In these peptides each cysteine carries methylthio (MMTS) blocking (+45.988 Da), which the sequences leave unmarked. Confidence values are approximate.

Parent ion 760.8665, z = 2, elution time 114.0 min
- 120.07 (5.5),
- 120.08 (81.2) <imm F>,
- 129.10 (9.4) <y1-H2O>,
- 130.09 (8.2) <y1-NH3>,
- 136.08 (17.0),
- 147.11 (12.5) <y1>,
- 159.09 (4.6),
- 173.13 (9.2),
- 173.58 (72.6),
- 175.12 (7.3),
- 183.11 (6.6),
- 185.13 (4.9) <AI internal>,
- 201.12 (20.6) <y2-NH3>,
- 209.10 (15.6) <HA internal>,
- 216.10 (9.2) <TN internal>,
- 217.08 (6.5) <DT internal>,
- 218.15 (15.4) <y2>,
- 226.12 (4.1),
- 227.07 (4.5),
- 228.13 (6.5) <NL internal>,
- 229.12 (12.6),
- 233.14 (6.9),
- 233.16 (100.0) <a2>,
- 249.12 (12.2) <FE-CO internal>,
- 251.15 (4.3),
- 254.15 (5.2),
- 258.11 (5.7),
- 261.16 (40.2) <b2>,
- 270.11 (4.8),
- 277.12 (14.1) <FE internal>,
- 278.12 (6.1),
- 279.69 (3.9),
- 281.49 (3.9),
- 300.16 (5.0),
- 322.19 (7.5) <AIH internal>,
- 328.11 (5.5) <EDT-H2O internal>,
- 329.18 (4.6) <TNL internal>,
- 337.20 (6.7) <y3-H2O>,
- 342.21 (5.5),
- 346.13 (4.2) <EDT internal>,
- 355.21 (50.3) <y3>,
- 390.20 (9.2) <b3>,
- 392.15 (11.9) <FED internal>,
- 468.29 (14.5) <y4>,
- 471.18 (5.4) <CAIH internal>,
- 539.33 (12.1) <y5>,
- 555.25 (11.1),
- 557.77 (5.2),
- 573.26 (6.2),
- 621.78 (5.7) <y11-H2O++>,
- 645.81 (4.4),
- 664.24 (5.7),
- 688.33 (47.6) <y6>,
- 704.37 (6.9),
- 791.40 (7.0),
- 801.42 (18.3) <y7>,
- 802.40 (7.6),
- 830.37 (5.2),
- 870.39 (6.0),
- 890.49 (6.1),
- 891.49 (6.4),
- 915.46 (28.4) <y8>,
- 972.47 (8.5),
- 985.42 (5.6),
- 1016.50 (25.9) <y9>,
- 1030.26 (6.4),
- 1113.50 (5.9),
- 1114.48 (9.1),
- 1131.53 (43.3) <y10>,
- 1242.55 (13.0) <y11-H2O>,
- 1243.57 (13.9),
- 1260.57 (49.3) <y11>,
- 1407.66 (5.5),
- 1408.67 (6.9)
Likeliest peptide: LFEDTNLCAIHAK
Reliability: 0.99
Modified residues: only the fixed ones | Molecular formula: C66H105N17O20S2 | Precursor error: +1.4 ppm | Share of listed intensity explained: 68% | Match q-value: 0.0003

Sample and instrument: The sample was prepared from Mus musculus. Digestion: trypsin. Instrument and fragmentation method: Orbitrap Fusion ETD, HCD.